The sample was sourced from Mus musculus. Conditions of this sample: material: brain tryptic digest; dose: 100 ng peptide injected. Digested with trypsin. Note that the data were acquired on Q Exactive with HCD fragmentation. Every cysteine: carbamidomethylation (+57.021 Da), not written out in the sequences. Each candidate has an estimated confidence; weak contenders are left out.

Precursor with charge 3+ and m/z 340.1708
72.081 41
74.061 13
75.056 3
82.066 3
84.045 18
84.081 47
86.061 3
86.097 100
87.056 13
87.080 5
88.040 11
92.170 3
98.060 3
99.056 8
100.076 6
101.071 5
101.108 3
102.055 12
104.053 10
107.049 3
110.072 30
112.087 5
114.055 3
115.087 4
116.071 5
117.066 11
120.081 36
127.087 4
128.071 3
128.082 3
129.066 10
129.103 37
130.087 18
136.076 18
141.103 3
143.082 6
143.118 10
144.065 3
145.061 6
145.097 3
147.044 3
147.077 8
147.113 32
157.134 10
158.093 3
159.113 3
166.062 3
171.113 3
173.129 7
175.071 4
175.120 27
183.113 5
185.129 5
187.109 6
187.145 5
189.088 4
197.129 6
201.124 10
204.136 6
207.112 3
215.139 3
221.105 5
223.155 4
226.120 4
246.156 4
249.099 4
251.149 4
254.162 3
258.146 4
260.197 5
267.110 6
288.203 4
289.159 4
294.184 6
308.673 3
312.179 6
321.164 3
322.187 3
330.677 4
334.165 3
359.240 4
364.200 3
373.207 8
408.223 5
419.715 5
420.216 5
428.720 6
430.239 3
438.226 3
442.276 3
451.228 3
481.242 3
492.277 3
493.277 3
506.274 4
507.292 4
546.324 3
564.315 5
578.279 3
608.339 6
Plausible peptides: {"GSEHTVNFK": 0.99}
Molecular formula: C44H67N13O15 | Calculated monoisotopic mass: 1017.4880 Da | Share of listed intensity explained: 43% | Bonds covered: 8 of 8 | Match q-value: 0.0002 | Protein match: Carbonic anhydrase-related protein (Ca8, P28651) | Residues: 127-135 | Measured neutral mass: 1017.491 Da | Residues the ladder does not order: none
Peak labels:
  84.081 immonium K-NH3
  72.081 immonium V
  129.103 y1-H2O
  120.081 immonium F
  147.113 y1
  110.072 immonium H
  130.087 y1-NH3
  84.045 immonium E-H2O
  87.056 immonium N
  74.061 y1 2+
  102.055 immonium E
  117.066 a2
  373.207 y6 2+
  294.184 y2
  145.061 b2
  608.339 y5
  428.720 y7-H2O 2+
  408.223 y3
  507.292 y4
  481.242 y8 2+
  364.200 y6-H2O 2+
  101.108 immonium K
  334.165 precursor-H2O 3+
  321.164 y8 3+